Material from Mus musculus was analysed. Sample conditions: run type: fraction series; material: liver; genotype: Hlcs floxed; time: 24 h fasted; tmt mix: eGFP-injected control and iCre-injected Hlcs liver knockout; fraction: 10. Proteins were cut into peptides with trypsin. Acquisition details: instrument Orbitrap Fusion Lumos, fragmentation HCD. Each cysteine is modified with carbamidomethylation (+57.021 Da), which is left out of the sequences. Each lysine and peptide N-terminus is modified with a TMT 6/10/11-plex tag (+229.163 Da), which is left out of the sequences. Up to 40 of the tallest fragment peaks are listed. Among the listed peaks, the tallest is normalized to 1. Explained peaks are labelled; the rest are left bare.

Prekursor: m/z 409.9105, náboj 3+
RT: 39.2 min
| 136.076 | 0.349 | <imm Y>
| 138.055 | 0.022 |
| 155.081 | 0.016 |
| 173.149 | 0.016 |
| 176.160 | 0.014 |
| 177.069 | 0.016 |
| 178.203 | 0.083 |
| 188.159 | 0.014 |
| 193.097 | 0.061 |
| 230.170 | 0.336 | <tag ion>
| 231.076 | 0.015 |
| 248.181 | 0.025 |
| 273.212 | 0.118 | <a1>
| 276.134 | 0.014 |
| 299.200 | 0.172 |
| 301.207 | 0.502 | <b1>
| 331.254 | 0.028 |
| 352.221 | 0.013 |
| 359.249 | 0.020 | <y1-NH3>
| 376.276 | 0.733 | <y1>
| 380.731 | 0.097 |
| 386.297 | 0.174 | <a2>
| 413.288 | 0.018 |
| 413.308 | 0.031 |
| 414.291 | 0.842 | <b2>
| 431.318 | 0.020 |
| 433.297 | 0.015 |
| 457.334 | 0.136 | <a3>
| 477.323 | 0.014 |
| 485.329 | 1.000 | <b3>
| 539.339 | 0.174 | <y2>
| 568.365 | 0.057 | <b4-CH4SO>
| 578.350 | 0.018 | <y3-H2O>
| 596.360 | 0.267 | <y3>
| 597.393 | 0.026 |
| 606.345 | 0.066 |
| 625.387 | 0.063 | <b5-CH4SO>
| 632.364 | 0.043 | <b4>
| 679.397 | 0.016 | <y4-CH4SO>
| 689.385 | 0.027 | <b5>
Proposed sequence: ALAM[+15.9949]GYK 0.99
Mods: oxidation on M4 | Elemental formula: C50[13C]8H96N10[15N]2O14S | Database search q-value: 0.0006 | Protein: Trifunctional enzyme subunit beta, mitochondrial (Hadhb, Q99JY0) | Position in protein: 327-333 | Protein's organism: Mus musculus | Neutral mass: 1226.710 Da | Residues whose order the peaks leave open: none